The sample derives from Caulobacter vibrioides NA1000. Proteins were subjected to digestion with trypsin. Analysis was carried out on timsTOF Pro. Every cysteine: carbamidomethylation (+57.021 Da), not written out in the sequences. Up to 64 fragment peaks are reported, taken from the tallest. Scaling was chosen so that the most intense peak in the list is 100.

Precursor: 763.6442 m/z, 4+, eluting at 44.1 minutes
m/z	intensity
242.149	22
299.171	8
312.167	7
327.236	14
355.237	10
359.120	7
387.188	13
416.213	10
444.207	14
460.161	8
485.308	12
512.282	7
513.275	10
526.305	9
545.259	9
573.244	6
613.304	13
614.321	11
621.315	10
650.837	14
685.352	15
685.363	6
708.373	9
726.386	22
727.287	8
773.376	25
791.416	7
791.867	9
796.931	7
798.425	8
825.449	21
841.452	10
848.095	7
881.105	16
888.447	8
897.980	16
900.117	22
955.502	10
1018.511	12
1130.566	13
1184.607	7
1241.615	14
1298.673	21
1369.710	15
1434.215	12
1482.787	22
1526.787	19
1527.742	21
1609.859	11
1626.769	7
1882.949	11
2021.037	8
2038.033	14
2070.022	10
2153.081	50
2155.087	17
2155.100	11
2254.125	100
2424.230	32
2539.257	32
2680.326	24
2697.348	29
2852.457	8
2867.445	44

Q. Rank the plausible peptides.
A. ALGLGTDGLTDQDIAQIKDTAEVITHAER
Conf.: 99%

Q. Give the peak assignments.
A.
242.15 b3
327.24 a4
355.24 b4
359.12 int(DQD)
387.19 int(LGTD)
416.21 int(KDTA)
513.28 y9++
613.30 y5
621.32 y11++
685.35 b8
708.37 y6-H2O
726.39 y6
796.93 y14-H2O++
798.43 b9
825.45 y7
841.45 y15++
897.98 y16++
955.50 y17++
1241.62 y11
1369.71 y12
1434.22 y27++
1482.79 y13
2021.04 y18-NH3
2038.03 y18
2153.08 y19
2254.13 y20
2424.23 y22
2539.26 y23
2680.33 y25-NH3
2697.35 y25
2867.45 y27